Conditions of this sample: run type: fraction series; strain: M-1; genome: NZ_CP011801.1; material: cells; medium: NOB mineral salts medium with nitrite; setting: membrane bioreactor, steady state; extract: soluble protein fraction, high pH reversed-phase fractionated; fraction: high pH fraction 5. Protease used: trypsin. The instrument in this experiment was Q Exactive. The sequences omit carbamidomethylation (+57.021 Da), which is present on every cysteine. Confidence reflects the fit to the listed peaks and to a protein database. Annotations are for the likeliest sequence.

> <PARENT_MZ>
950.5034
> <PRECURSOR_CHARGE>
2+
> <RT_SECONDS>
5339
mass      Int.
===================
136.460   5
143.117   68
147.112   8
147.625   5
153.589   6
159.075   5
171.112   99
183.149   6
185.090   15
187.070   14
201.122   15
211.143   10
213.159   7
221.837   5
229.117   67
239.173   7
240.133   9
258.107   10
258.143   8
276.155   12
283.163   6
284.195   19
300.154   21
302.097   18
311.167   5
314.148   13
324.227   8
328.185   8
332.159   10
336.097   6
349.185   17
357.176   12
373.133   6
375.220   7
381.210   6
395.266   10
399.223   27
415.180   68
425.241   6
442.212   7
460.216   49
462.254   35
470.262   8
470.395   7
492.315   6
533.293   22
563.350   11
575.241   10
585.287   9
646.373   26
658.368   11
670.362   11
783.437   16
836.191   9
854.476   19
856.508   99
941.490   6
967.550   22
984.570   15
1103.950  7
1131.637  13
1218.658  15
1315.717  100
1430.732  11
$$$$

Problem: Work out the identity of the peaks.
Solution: 147.11 -> y1 +K; 276.16 -> y2 +E; 375.22 -> y3 +V; 462.25 -> y4 +S; 533.29 -> y5 +A; 646.37 -> y6 +L; 856.51 -> y8 +PI; 984.57 -> y9 +Q; 1131.64 -> y10 +F; 1218.66 -> y11 +S; 1315.72 -> y12 +P; 658.37 -> y12++; 1430.73 -> y13 +D; 171.11 -> b2 +AV; 284.20 -> b3 +L; 399.22 -> b4 +D; 470.26 -> b5 +A; 585.29 -> b6 +D; 258.14 -> y2-H2O; 967.55 -> y9-NH3; 381.21 -> b4-H2O; 143.12 -> a2; 941.49 -> precursor-H2O++; 159.08 -> int. AS; 183.15 -> int. PI-CO; 185.09 -> int. PS; 187.07 -> int. DA; 201.12 -> int. LD-CO; 211.14 -> int. PI; 213.16 -> int. VL; 229.12 -> int. LD; 300.15 -> int. LDA; 302.10 -> int. DAD; 314.15 -> int. PSF-H2O; 324.23 -> int. PIL; 328.19 -> int. VLD; 332.16 -> int. PSF; 395.27 -> int. PILA; 415.18 -> int. LDAD; 460.22 -> int. PSFQ

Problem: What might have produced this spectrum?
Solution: AVLDADPSFQPILASVEK (0.99)

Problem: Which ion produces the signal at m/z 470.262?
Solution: m/z 470.262 represents b5, namely the first 5 residues (AVLDA), charge 1+.

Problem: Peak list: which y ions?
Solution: y1, y2, y3, y4, y5, y6, y8, y9, y10, y11, y12 and y13.

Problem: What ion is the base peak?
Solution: m/z 1315.717 = y12; the last 12 residues (PSFQPILASVEK), charge 1+.

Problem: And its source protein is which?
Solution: Uncharacterized protein (NITMOv2_4591, A0A0K2GJ39), residues 547 to 564.